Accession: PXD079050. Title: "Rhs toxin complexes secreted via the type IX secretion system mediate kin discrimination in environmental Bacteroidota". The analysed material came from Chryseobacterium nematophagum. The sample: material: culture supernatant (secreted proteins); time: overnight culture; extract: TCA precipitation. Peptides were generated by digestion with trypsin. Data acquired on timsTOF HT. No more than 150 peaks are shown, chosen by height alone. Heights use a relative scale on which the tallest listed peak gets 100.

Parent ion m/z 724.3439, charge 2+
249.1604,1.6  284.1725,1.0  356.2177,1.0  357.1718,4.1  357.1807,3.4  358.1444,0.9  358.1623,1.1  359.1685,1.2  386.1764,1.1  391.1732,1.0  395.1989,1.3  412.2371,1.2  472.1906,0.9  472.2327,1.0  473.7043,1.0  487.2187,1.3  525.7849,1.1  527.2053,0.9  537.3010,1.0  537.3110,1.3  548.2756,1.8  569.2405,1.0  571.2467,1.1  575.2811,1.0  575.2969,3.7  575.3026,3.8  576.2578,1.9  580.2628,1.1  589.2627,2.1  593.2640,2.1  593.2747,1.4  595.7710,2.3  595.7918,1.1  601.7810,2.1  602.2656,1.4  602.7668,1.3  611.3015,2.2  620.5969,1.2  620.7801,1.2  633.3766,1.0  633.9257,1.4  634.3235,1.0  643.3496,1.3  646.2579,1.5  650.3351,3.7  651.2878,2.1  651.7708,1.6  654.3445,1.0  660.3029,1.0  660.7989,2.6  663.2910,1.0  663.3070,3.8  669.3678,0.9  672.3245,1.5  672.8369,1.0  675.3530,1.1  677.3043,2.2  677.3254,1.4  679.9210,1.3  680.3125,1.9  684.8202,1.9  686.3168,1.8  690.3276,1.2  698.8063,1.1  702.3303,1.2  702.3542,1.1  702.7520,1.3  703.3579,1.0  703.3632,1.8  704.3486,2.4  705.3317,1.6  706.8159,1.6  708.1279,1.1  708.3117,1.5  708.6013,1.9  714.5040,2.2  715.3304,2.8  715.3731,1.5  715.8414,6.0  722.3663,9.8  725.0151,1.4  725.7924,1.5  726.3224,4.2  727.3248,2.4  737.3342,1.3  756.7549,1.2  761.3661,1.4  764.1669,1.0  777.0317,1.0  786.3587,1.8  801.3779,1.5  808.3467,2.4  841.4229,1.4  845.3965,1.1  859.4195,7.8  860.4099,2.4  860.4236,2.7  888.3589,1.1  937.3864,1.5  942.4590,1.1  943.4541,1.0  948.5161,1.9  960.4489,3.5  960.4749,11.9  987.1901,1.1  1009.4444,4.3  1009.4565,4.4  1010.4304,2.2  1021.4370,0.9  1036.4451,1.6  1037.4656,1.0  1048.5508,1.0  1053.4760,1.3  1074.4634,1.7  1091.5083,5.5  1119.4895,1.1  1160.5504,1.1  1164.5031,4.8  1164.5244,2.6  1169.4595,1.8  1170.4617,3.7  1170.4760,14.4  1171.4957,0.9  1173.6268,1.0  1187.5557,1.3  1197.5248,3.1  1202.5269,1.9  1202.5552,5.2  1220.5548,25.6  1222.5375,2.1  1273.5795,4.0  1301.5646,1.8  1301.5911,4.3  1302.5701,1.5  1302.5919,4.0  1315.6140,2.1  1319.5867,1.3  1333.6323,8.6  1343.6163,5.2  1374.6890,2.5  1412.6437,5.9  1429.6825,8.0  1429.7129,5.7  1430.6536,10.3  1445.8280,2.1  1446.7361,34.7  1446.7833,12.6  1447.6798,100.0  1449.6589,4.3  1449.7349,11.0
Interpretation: NIEMTHFYQHK
Reliability: confident, 99%
Other contenders: -
Calculated monoisotopic mass: 1446.6714 Da; Error: +1.3 ppm; Intensity explained: 45%; Bond coverage: 10 of 10; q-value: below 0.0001; Protein match: Pyruvate kinase (pyk, A0A3M7L7T1); Protein positions: 338-348; Species: Chryseobacterium nematophagum; Order not fixed by the main ion series: none
Peak annotations: y2 (284.1725), b3 (357.1807), y3-NH3 (395.1989), y3 (412.2371), y7-NH3²⁺ (472.2327), b5-H2O (571.2467), y4 (575.2969), int. HFYQ (576.2578), b5 (589.2627), y9-H2O²⁺ (601.7810), y9-NH3²⁺ (602.2656), y9-NH3²⁺ iso1 (602.7668), b10²⁺ (651.2878), y5-NH3 (705.3317), b6-H2O (708.3117), p-H2O²⁺ (715.3304), p-NH3²⁺ (715.8414), y5 (722.3663), b6 (726.3224), b6 iso1 (727.3248), y6 (859.4195), y6 iso1 (860.4236), y7-H2O (942.4590), y7-H2O iso1 (943.4541), y7 (960.4749), b8 (1036.4451), y8-NH3 (1074.4634), y8 (1091.5083), b9 (1164.5244), y9-H2O (1202.5552), y9 (1220.5548), a10 (1273.5795), b10 (1301.5646), b10 iso1 (1302.5701), y10-H2O (1315.6140), y10 (1333.6323), p (1447.6798)